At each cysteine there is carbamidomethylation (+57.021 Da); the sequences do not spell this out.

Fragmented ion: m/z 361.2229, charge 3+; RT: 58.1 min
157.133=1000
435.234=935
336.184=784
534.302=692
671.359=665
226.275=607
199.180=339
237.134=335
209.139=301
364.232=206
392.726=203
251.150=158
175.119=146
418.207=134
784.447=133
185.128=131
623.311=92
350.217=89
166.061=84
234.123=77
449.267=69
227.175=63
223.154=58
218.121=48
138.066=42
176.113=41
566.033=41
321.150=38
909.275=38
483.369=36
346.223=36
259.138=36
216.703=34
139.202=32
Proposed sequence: AIIIHVPYR, secure, 99%
Formula: C52H84N14O11 | Mass error: +2.3 ppm | Matched intensity: 84% | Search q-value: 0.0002 | Neutral mass: 1080.647 Da
Ions assigned: a2 = 157.133, y3 = 435.234, y5(2+) = 336.184, y4 = 534.302, y5 = 671.359, int. II-CO = 199.180, int. HV = 237.134, int. HV-CO = 209.139, int. IIH = 364.232, y6(2+) = 392.726, int. IH = 251.150, y1 = 175.119, y3-NH3 = 418.207, y6 = 784.447, b2 = 185.128, int. IHV = 350.217, y7(2+) = 449.267, int. II = 227.175, int. IH-CO = 223.154, y3(2+) = 218.121

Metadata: Species in the dataset: Synechocystis sp. PCC 6803 and Chlamydomonas reinhardtii. Experimental condition: extract: co-immunoprecipitation eluate, in-gel trypsin digest. For digestion, trypsin was used. Fragmentation was done with HCD.